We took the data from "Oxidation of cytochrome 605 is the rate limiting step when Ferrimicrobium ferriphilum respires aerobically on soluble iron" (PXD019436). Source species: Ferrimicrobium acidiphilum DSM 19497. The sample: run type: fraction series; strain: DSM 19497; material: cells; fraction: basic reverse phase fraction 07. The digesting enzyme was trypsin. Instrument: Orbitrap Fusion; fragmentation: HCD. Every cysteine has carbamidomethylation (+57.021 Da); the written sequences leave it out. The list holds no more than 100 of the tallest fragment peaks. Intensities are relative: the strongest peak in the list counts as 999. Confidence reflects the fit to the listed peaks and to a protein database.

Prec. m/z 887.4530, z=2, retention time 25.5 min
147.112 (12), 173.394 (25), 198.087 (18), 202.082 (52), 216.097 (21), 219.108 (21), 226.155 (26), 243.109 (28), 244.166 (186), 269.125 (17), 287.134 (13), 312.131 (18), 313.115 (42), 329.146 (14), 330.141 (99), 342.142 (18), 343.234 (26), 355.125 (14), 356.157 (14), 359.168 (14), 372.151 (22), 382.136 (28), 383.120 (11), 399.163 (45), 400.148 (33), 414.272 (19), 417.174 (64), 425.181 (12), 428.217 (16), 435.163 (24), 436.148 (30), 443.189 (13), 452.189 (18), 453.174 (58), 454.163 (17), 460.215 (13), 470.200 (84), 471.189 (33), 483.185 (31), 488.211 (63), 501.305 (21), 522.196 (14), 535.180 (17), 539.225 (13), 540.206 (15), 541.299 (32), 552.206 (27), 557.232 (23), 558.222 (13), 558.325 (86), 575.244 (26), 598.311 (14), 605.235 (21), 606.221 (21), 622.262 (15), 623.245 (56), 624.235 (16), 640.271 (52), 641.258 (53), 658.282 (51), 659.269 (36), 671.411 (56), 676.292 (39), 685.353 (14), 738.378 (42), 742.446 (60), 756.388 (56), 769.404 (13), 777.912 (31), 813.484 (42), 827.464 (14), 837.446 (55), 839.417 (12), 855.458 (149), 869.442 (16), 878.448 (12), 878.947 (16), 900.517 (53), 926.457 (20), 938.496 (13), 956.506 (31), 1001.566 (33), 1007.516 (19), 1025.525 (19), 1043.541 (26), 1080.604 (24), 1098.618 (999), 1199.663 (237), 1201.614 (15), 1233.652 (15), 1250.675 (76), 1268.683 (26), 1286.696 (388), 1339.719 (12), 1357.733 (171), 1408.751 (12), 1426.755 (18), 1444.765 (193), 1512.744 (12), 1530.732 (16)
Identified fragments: y12 at 1098.618; y14 at 1286.696; y13 at 1199.663; y16 at 1444.765; y2 at 244.166; y15 at 1357.733; b3 at 330.141; y6 at 558.325; b5-H2O at 470.200; b4 at 417.174; b5 at 488.211; y8 at 742.446; y7 at 671.411; y10 at 900.517; b2 at 202.082; b7-H2O at 658.282; b4-H2O at 399.163; y9 at 813.484; b3-NH3 at 313.115; b7 at 676.292; b7-NH3 at 659.269; b5-NH3 at 471.189; y11 at 1001.566; b4-NH3 at 400.148; y6-NH3 at 541.299; y17-H2O(2+) at 777.912; internal NQ at 243.109; y2-H2O at 226.155; y3 at 343.234; b6 at 575.244; y14-H2O at 1268.683; y12-H2O at 1080.604; b6-H2O at 557.232; y5 at 501.305; internal QS at 216.097; y4 at 414.272; y16-H2O at 1426.755; b3-H2O at 312.131; internal QS-H2O at 198.087; internal QSA-H2O at 269.125; b17 at 1530.732; internal PTSAA at 428.217; parent-NH3(2+) at 878.947; internal QSA at 287.134; b6-NH3 at 558.222; a5 at 460.215; y1 at 147.112; b17-H2O at 1512.744; y15-H2O at 1339.719; parent-H2O(2+) at 878.448
Likeliest peptide: SNQSASTPTSAALGSAVPK
Estimated probability: 99%
Alternatives: nothing close
Chemical formula: C73H124N22O29; Theoretical neutral mass: 1772.8905 Da; Intensity explained: 73%; Backbone bonds with an ion: 17 of 18; Organism: Ferrimicrobium acidiphilum; Residues whose order the peaks leave open: S1-N2